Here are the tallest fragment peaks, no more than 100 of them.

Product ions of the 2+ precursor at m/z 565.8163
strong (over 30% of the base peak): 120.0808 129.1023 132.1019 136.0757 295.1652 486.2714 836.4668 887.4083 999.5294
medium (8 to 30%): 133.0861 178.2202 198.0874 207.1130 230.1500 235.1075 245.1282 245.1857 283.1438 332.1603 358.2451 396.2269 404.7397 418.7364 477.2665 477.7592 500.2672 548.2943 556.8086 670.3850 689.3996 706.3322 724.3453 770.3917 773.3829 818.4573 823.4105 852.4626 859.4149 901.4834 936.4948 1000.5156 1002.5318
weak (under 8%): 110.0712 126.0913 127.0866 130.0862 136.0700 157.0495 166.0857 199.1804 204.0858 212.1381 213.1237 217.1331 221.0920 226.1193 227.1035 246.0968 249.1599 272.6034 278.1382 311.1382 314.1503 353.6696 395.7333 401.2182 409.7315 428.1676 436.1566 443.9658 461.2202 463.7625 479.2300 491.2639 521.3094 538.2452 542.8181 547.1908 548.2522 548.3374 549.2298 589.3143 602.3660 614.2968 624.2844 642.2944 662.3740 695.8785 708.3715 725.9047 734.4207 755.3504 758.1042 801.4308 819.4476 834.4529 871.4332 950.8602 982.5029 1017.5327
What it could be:
1) KTKPFSFYL - high
Modifications: none | Chemical formula: C57H83N11O13 | Calculated monoisotopic mass: 1129.6172 Da | Mass error: +0.8 ppm | Matched intensity: 42% | Backbone bonds with an ion: 7 of 8 | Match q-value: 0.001 | Measured neutral mass: 1129.618 Da | Residues whose order the peaks leave open: P4-F5
Annotation: Imm-Y at 136.0757; b7+ at 836.4668; y2+ at 295.1652; Imm-F at 120.0808; b8+ at 999.5294; y1+ at 132.1019; y8+ at 1002.5318; y6+ at 773.3829; b7-H2O+ at 818.4573; b2+ at 230.1500; b3+ at 358.2451; int(PFS) at 332.1603; b6+ at 689.3996; y7+ at 901.4834; b8++ at 500.2672; precursor-H2O++ at 556.8086; b7++ at 418.7364; b7-NH3+ at 819.4476; int(PFSFY) at 642.2944; b8-NH3+ at 982.5029; int(PFSF) at 479.2300; b8-H2O++ at 491.2639; b5+ at 602.3660; b2-NH3+ at 213.1237; b7-H2O++ at 409.7315; int(PFS-H2O) at 314.1503; b2-H2O+ at 212.1381

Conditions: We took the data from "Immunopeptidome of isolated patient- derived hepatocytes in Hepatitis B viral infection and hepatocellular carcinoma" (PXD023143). Material from Homo sapiens was analysed. Sample conditions: extract: HLA-I bound peptides (immunoprecipitation). Digestion protocol: none (no protease). The instrument was Orbitrap Fusion Lumos, and the fragmentation method was HCD.